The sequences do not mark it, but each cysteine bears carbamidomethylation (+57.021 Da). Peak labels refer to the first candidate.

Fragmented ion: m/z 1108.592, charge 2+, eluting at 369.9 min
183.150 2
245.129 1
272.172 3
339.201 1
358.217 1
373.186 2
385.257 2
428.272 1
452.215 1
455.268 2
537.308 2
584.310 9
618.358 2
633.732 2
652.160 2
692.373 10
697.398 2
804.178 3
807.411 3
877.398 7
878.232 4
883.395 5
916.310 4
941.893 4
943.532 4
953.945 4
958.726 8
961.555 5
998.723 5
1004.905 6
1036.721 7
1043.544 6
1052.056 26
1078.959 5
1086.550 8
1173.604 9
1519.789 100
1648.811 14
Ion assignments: y2 (272.172), y6 (692.373), y7 (807.411), y13 (1519.789), y14 (1648.811), y18(2+) (1052.056), b4 (455.268), b6 (697.398), y18-17(2+) (1043.544), a2 (183.150), int(PF) (245.129), int(PFQ) (373.186), int(PPFLE) (584.310)
Likeliest peptide: LPPFLEPFQQLVDTYGVPR (0.90)
PTMs: none; Elemental formula: C106H158N24O28; Cleavages seen: 7 of 18; Protein match: Putative vacuolar proton translocating ATPase subunit (BN1205_084120, A0A125YIQ1); Residues: 523-541; Protein's organism: Toxoplasma gondii; Observed mass: 2215.169 Da

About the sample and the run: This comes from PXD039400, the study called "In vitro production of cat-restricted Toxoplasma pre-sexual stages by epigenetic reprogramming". Organisms in this study: Homo sapiens and Toxoplasma gondii RH. Sample details: strain: RH AP2XII-1 mAID / AP2XI-2 mAID; material: infected human foreskin fibroblast cells; genotype: AP2XII-1 and AP2XI-2 conditional double knockdown (auxin-inducible degron); treatment: indole-3-acetic acid (AP2 depletion); time: 48 h; medium: DMEM with 10% fetal bovine serum. Enzyme: trypsin. Instrument: Q Exactive HF.